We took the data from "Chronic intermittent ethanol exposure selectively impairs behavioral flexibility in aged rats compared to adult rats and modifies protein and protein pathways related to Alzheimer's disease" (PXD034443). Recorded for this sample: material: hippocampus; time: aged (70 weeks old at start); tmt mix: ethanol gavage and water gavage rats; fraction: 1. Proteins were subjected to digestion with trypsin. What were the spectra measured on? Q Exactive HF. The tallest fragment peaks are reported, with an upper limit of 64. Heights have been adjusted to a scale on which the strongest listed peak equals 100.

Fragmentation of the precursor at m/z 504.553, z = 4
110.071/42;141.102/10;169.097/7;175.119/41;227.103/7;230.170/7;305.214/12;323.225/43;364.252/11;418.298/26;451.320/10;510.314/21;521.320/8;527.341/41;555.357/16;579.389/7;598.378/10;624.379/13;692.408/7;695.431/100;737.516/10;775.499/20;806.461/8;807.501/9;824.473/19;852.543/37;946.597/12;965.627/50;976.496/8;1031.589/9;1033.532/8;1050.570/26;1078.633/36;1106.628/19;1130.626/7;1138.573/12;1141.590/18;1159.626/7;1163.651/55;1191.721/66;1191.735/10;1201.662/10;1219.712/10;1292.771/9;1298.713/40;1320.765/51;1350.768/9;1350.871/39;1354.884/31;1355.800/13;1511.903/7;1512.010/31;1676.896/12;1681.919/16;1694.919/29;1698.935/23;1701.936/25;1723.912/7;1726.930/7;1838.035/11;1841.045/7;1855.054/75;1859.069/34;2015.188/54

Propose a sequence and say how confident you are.
(tmtpro)-K(tmtpro)DLPEEPAPVRR
Chance of being right: 0.99
Alternatives: none

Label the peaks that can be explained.
175.119 [y1]; 527.341 [y4]; 598.378 [y5]; 695.431 [y6]; 824.473 [y7]; 1050.570 [y9]; 1163.651 [y10]; 737.516 [b1]; 852.543 [b2]; 965.627 [b3]; 1191.721 [b5]; 1320.765 [b6]; 510.314 [y4-NH3]; 806.461 [y7-H2O]; 1292.771 [a6]; 2015.188 [parent]; 521.320 [int PAPVR]; 305.214 [tag ion]

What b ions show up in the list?
b1, b2, b3, b5 and b6.